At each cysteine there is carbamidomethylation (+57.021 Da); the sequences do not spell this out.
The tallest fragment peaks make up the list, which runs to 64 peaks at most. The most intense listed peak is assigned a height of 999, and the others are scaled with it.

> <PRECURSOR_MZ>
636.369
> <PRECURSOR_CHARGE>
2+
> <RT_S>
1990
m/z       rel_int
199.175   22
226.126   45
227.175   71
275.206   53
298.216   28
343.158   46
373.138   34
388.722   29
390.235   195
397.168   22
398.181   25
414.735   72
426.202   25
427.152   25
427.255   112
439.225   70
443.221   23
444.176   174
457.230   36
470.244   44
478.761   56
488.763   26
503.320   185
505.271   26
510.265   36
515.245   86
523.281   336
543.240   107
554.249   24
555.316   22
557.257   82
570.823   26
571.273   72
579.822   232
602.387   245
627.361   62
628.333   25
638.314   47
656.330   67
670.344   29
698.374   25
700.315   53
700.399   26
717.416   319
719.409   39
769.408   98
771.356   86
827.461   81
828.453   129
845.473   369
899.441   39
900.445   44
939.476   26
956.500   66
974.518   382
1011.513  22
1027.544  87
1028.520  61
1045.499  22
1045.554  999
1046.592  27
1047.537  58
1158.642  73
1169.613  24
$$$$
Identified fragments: [(1045.554, "y9"), (974.518, "y8"), (845.473, "y7"), (523.281, "y9++"), (717.416, "y6"), (602.387, "y5"), (579.822, "y10++"), (390.235, "y3"), (503.320, "y4"), (444.176, "internal AEQD"), (828.453, "y7-NH3"), (427.255, "b4"), (769.408, "b7"), (1027.544, "y9-H2O"), (827.461, "y7-H2O"), (1158.642, "y10"), (227.175, "b2"), (956.500, "y8-H2O"), (627.361, "p-H2O++"), (1028.520, "y9-NH3"), (478.761, "y8-H2O++"), (275.206, "y2"), (373.138, "internal EQD"), (670.344, "b6"), (298.216, "b3"), (570.823, "y10-H2O++"), (555.316, "b5")]
Putative IDs:
1. LLAEQDVLDKK (0.99)
Intensity explained: 74% | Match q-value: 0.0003 | Neutral mass: 1270.723 Da | Order not fixed by the main ion series: none

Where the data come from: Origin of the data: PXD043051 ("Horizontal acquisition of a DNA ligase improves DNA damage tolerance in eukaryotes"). Source organism: Adineta vaga. The sample: material: whole animal soluble protein extract. Proteins were cut into peptides with trypsin. Instrument = timsTOF Pro.